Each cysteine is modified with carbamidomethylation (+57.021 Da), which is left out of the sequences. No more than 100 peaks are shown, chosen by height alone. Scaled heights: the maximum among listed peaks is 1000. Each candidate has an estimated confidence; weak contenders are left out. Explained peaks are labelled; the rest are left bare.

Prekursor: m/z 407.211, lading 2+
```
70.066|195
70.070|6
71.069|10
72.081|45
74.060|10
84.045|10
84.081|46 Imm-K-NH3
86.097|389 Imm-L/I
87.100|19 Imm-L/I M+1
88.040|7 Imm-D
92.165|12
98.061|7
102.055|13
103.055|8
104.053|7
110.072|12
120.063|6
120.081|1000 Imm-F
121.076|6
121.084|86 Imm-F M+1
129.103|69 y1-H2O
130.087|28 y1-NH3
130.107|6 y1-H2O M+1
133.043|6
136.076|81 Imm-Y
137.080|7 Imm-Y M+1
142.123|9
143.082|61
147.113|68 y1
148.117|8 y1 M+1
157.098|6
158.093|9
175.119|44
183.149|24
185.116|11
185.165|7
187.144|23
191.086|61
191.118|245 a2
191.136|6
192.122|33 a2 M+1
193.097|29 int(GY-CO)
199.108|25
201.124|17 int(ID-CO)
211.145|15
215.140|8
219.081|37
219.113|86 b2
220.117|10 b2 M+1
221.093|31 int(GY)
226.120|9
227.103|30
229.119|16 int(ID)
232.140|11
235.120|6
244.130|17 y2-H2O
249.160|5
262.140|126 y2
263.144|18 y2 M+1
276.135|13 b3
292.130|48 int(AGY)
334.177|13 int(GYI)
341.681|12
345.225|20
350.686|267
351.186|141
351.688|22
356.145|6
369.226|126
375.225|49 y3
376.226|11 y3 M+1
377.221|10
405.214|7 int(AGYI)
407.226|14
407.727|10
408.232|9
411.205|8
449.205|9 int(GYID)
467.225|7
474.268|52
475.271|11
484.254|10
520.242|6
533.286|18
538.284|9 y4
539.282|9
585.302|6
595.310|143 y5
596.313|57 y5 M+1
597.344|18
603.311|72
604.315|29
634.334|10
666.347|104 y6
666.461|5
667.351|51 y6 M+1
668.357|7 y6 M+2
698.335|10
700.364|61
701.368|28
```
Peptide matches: {"FAGYIDK": 0.99}
Formula: C39H56N8O11
Calculated mass: 812.4069 Da
Matched intensity: 63%
Backbone bonds with an ion: 6 of 6
Source protein: Neurofilament heavy polypeptide (Nefh, P19246)
Protein positions: 106-112
Observed mass: 812.407 Da

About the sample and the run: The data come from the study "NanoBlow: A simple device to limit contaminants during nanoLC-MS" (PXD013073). This sample is of Mus musculus origin. Experimental condition: material: brain tryptic digest; dose: 100 ng peptide injected. Protease: trypsin. The mass spectrometer used was Q Exactive, with HCD as the fragmentation method.